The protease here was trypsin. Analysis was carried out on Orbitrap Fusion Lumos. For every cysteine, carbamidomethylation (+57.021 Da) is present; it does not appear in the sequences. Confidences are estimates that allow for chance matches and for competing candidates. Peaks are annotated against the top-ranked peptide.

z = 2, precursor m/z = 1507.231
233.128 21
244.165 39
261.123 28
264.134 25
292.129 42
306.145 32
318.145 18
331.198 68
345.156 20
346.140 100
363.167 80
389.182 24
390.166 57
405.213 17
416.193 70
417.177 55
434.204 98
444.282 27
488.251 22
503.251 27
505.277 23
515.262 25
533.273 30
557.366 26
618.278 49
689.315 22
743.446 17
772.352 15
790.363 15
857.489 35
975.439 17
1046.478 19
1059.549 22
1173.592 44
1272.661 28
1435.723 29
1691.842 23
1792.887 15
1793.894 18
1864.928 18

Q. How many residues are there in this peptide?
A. 27 residues.

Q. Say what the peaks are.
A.
244.165 → y2 +PK
331.198 → y3 +S
444.282 → y4 +I
557.366 → y5 +I
743.446 → y6 +W
857.489 → y7 +N
1059.549 → y9 +SD
1173.592 → y10 +N
1272.661 → y11 +V
1435.723 → y12 +Y
1691.842 → y15 +GQA
1792.887 → y16 +T
292.129 → b2 +QY
363.167 → b3 +A
434.204 → b4 +A
533.273 → b5 +V
345.156 → b3-18
346.140 → b3-17
416.193 → b4-18
417.177 → b4-17
515.262 → b5-18
264.134 → a2
505.277 → a5
233.128 → int PY-28
261.123 → int PY
306.145 → int YAA
390.166 → int PYE
405.213 → int YAAV
503.251 → int PYEL
618.278 → int PYELD
689.315 → int PYELDA
1793.894 → y16 isotope

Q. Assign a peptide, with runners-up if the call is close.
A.
1. QYAAVPYELDATGQAYVNSDNWIISPK (0.99)

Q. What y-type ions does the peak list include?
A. y2, y3, y4, y5, y6, y7, y9, y10, y11, y12, y15 and y16.

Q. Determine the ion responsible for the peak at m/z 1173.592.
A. At m/z 1173.592: y10, corresponding to the last 10 residues (NSDNWIISPK), charge 1+.

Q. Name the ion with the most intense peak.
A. The ion at m/z 346.140 is b3-17, corresponding to the first 3 residues (QYA), charge 1+ after loss of ammonia.

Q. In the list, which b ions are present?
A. b2, b3, b4 and b5.